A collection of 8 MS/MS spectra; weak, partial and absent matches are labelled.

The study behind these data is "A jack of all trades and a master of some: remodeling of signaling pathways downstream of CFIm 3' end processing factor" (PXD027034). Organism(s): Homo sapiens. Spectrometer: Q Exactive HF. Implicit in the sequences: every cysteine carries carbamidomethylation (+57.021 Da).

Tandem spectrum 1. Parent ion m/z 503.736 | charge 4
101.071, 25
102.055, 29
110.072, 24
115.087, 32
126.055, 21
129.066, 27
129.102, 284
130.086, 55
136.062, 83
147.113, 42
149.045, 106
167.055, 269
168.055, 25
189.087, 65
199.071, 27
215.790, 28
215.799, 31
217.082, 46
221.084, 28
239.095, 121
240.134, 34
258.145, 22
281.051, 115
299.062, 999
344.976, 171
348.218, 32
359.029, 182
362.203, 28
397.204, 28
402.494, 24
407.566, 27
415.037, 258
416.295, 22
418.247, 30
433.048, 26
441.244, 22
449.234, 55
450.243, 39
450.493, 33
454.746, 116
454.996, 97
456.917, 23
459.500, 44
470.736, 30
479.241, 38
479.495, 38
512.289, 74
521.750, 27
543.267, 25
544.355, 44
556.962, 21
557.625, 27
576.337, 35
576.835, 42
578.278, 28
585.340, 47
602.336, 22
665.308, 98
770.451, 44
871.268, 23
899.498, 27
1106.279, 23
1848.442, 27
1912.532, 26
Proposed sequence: no reliable match

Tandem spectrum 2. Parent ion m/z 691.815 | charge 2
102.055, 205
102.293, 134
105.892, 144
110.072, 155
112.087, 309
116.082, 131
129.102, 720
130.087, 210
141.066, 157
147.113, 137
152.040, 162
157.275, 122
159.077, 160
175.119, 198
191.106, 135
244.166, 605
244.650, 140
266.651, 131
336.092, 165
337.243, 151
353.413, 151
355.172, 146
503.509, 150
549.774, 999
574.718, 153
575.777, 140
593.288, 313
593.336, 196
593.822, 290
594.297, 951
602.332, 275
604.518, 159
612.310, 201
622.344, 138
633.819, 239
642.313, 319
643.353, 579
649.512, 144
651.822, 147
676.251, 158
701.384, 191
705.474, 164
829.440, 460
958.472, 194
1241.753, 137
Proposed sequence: VSS[Phospho]AEGAAKEEPK, 85%; or VS[Phospho]SAEGAAKEEPK, 15%
Modifications: phosphorylation on S3; Cleavages seen: 4 of 12; Source protein: Non-histone chromosomal protein HMG-14 (HMGN1, P05114); Species: Homo sapiens
Matched peaks, taking the likeliest candidate: 102.055 is E immonium, 129.102 is y1-H2O, 130.087 is y1-NH3, 147.113 is y1, 244.166 is y2, 336.092 is b3-H2O, 549.774 is y11-H3PO4++, 593.288 is y12-H3PO4++, 701.384 is y6, 829.440 is y8

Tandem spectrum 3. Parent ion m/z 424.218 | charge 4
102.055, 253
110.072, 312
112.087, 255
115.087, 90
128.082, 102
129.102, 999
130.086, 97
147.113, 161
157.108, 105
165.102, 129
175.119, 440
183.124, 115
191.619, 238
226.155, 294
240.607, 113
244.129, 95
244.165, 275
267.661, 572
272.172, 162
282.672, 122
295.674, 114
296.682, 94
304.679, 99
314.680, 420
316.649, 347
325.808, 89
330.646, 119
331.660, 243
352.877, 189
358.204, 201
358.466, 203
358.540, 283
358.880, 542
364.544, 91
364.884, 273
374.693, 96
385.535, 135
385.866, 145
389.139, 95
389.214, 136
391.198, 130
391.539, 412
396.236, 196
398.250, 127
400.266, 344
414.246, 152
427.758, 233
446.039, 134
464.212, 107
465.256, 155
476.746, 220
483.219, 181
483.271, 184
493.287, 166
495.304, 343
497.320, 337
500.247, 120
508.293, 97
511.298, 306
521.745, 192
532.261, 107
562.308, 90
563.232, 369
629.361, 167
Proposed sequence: unknown

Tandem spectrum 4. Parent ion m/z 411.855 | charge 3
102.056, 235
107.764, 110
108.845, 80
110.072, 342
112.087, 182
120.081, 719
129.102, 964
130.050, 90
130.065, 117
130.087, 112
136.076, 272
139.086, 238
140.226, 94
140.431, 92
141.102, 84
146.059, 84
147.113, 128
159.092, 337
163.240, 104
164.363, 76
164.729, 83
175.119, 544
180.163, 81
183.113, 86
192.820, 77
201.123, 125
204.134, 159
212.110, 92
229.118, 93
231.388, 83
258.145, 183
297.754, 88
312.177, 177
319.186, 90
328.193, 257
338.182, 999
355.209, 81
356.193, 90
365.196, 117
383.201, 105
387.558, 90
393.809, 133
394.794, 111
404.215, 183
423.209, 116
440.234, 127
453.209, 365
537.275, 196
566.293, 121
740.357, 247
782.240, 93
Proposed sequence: S[Phospho]PTKSSLDYR, 80%; or SPT[Phospho]KSSLDYR, 15%
Source protein: RNA-binding protein 14 (RBM14, Q96PK6); Species: Homo sapiens
Matched peaks, taking the likeliest candidate: 112.087 is R-NH3 immonium, 136.076 is Y immonium, 175.119 is y1, 338.182 is y2, 356.193 is y9+++, 404.215 is internal-TKSS, 453.209 is y3, 566.293 is y4, 740.357 is y6

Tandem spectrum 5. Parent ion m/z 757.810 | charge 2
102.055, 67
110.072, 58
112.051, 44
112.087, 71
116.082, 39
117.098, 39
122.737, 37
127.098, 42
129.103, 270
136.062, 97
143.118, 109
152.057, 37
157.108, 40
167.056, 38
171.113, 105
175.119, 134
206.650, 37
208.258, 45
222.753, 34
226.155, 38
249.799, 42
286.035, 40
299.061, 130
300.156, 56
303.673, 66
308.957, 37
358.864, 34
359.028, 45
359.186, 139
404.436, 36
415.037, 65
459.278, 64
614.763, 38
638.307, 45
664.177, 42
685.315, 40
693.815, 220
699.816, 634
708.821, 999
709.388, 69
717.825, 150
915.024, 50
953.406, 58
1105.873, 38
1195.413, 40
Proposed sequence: no peptide assigned

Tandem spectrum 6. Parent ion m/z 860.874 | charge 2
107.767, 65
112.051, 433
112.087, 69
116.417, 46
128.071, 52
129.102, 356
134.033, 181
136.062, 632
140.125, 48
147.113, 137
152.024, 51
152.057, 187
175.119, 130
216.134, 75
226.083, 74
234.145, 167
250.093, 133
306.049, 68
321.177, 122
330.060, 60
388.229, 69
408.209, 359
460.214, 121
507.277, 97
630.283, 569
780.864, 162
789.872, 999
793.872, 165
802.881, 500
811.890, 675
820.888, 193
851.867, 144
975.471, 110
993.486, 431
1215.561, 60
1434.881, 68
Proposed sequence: unidentified

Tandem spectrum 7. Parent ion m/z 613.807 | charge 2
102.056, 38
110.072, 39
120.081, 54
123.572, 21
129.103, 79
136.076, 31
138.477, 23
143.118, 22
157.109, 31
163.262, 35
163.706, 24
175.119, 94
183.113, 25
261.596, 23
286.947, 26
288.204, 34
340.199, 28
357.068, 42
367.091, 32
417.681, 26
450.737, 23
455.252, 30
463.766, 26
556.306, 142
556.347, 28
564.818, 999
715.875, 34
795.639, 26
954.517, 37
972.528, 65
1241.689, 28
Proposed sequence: no confident match

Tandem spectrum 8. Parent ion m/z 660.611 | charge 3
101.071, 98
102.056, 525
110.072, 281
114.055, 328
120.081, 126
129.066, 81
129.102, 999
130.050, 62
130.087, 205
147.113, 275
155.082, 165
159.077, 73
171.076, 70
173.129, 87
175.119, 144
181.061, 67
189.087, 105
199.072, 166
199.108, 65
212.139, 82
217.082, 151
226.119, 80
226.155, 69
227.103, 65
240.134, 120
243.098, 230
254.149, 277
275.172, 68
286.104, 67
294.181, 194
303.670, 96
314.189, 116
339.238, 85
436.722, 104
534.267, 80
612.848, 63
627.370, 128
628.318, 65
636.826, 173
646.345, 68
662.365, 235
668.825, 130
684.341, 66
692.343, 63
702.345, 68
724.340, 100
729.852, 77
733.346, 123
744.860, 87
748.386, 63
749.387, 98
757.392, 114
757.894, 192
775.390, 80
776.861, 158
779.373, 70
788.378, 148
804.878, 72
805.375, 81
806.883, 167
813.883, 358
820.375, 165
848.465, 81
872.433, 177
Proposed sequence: [Acetyl]-AESSESFTM[Oxidation]ASS[Phospho]PAQRR, 55%; or [Acetyl]-AESSES[Phospho]FTM[Oxidation]ASSPAQRR, 15%; or [Acetyl]-AESSESFTM[Oxidation]AS[Phospho]SPAQRR, 10%; or [Acetyl]-AESSESFT[Phospho]M[Oxidation]ASSPAQRR, 5%
Source protein: DNA replication licensing factor MCM2 (MCM2, P49736); Species: Homo sapiens
Matched peaks, taking the likeliest candidate: 101.071 is Q immonium, 102.056 is E immonium, 114.055 is b1, 120.081 is F immonium, 175.119 is y1, 243.098 is b2, 314.189 is y5++, 627.370 is y5, 668.825 is y12-H3PO4++, 733.346 is y13-H3PO4++, 776.861 is y14-H3PO4++, 820.375 is y15-H3PO4++